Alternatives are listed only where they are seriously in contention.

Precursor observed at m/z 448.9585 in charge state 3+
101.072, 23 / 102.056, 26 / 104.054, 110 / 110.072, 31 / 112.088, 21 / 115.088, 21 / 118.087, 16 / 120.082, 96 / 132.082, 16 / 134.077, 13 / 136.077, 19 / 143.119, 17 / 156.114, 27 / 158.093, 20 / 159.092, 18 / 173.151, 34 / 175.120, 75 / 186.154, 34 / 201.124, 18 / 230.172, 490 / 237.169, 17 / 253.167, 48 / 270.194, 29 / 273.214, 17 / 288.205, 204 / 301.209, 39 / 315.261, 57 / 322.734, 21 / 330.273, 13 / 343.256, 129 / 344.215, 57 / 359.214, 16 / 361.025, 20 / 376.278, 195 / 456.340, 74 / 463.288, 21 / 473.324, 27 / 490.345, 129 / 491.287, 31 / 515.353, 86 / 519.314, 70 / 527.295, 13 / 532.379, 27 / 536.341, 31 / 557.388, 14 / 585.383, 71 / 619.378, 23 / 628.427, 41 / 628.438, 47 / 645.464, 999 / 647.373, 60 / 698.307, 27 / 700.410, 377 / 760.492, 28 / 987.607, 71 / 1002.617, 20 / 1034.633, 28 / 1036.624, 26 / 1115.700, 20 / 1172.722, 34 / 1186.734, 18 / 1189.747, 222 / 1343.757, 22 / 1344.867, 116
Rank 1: (tmt)-LLEDLRK(tmt) (prob. 95%)
Formula: C55[13C]8H111N13[15N]2O16
Calculated monoisotopic mass: 1343.8542 Da
Error: -0.4 ppm
Share of listed intensity explained: 59%
Protein match: Periplasmic chaperone PpiD (H16_A1499, Q0KBJ0)
Residues: 301-307
Stretches of unproven order: none
What each peak is:
101.072, 23 [unknown] / 102.056, 26 [imm(E)] / 104.054, 110 [unknown] / 110.072, 31 [unknown] / 112.088, 21 [imm(R-NH3)] / 115.088, 21 [unknown] / 118.087, 16 [unknown] / 120.082, 96 [unknown] / 132.082, 16 [unknown] / 134.077, 13 [unknown] / 136.077, 19 [unknown] / 143.119, 17 [unknown] / 156.114, 27 [unknown] / 158.093, 20 [unknown] / 159.092, 18 [unknown] / 173.151, 34 [unknown] / 175.120, 75 [unknown] / 186.154, 34 [unknown] / 201.124, 18 [unknown] / 230.172, 490 [cleaved tag] / 237.169, 17 [unknown] / 253.167, 48 [unknown] / 270.194, 29 [internal LR] / 273.214, 17 [unknown] / 288.205, 204 [unknown] / 301.209, 39 [unknown] / 315.261, 57 [a1+] / 322.734, 21 [unknown] / 330.273, 13 [unknown] / 343.256, 129 [b1+] / 344.215, 57 [unknown] / 359.214, 16 [unknown] / 361.025, 20 [unknown] / 376.278, 195 [y1+] / 456.340, 74 [b2+] / 463.288, 21 [unknown] / 473.324, 27 [unknown] / 490.345, 129 [unknown] / 491.287, 31 [unknown] / 515.353, 86 [y2-NH3+] / 519.314, 70 [unknown] / 527.295, 13 [unknown] / 532.379, 27 [y2+] / 536.341, 31 [unknown] / 557.388, 14 [a3+] / 585.383, 71 [b3+] / 619.378, 23 [unknown] / 628.427, 41 [unknown] / 628.438, 47 [y3-NH3+] / 645.464, 999 [y3+] / 647.373, 60 [unknown] / 698.307, 27 [unknown] / 700.410, 377 [b4+] / 760.492, 28 [y4+] / 987.607, 71 [unknown] / 1002.617, 20 [y6+] / 1034.633, 28 [unknown] / 1036.624, 26 [unknown] / 1115.700, 20 [unknown] / 1172.722, 34 [unknown] / 1186.734, 18 [unknown] / 1189.747, 222 [unknown] / 1343.757, 22 [unknown] / 1344.867, 116 [precursor+]

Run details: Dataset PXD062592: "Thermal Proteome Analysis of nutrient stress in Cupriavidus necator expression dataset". The sample was prepared from Cupriavidus necator H16. The sample: strain: H16; material: cells. Protein digestion was performed with trypsin. The mass spectrometer used for acquisition was Q Exactive. Multiply charged fragments may be listed at their singly charged m/z, since the data were charge-deconvoluted.